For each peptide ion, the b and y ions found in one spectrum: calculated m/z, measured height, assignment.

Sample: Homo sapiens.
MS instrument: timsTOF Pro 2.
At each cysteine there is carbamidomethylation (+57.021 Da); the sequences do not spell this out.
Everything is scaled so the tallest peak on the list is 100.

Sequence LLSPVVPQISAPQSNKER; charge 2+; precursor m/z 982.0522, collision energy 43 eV
609.397   100% = b6, 510.329   85% = b5, 304.162   78% = y2,
1354.707   73% = y12, 314.207   54% = b3, 1016.512   37% = y9,
761.390   22% = y6, 546.299   17% = y4, 858.443   17% = y7,
1105.662   17% = b11

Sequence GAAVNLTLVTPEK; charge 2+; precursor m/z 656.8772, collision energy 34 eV
1014.583   100% = y9, 474.256   73% = y4, 200.103   64% = b3,
686.408   63% = y6, 276.155   57% = y2, 573.324   51% = y5,
900.540   41% = y8, 373.208   40% = y3, 787.456   40% = y7,
526.298   32% = b6, 627.346   24% = b7, 1113.651   13% = y10,
740.430   11% = b8

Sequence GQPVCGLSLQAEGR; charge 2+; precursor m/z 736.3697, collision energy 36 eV
283.140   100% = b3, 1286.652   61% = y12, 760.395   58% = y7,
873.479   45% = y8, 930.500   43% = y9, 560.279   40% = y5,
1090.531   40% = y10, 673.363   38% = y6, 542.239   27% = b5,
382.208   24% = b4, 1040.519   21% = b10, 361.183   12% = y3,
1189.599   12% = y11, 432.220   11% = y4

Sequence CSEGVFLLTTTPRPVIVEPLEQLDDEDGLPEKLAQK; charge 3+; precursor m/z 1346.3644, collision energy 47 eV
346.208   100% = y3, 1342.685   93% = y12, 434.134   71% = b4,
813.483   69% = y7, 1105.598   57% = b20++, 983.588   55% = y9,
1348.204   48% = b24++, 1234.149   26% = b22++, 1049.056   24% = b19++